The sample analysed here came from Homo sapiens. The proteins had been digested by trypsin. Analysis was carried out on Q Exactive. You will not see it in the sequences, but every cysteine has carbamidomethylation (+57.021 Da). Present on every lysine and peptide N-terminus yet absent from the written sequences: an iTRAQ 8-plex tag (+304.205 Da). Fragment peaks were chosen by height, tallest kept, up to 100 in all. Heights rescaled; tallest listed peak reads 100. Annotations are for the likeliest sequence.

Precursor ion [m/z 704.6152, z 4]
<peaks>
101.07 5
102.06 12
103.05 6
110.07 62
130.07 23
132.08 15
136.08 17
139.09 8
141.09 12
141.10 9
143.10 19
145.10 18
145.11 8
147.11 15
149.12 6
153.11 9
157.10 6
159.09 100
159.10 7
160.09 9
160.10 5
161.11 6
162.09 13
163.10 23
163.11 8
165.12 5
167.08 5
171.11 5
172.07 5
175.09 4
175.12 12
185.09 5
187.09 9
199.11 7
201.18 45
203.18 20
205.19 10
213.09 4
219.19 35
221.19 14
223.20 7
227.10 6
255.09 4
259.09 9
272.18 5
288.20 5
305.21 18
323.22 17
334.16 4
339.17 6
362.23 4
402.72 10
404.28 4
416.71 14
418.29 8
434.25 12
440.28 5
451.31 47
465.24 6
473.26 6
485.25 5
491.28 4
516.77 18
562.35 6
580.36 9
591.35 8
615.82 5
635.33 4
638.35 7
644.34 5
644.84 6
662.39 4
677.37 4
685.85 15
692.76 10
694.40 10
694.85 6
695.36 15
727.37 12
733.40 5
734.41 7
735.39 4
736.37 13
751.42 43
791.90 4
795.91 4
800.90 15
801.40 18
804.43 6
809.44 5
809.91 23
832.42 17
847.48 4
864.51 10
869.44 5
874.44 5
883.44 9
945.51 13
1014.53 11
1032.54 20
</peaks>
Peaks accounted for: 102.06 [imm(E)]; 110.07 [imm(H)]; 157.10 [int SP-CO]; 159.09 [imm(W)]; 160.10 [imm(W) 13C]; 167.08 [int SP-H2O]; 171.11 [int LG]; 172.07 [int GN]; 185.09 [int SP]; 199.11 [int PT]; 334.16 [int FW]; 416.71 [b5++]; 434.25 [b1]; 451.31 [y1]; 473.26 [b6++]; 491.28 [b2]; 516.77 [b7++]; 562.35 [y2-H2O]; 580.36 [y2]; 615.82 [b9++]; 635.33 [b10-H2O++]; 638.35 [b3]; 644.34 [b10++]; 644.84 [b10++ 13C]; 677.37 [b4-H2O]; 685.85 [b11-H2O++]; 694.40 [y3]; 694.85 [b11++]; 695.36 [b4]; 733.40 [y4-H2O]; 734.41 [y4-NH3]; 736.37 [b12-H2O++]; 751.42 [y4]; 800.90 [b13-H2O++]; 801.40 [b13-H2O++ 13C]; 804.43 [a5]; 809.91 [b13++]; 832.42 [b5]; 847.48 [y5-NH3]; 864.51 [y5]; 874.44 [b14-H2O++]; 883.44 [b14++]; 945.51 [b6]; 1014.53 [b7-H2O]; 1032.54 [b7]
Candidate: EGFGHLSPTGTTEFWLGNEK, 99%
Modifications: only the fixed ones
Precursor error: -4.3 ppm
From protein: Fibrinogen gamma chain (FGG, P02679)
Protein positions: 239-258
Species: Homo sapiens
Measured neutral mass: 2814.432 Da
Order not shown by the fragments: P8-T9, T12-E13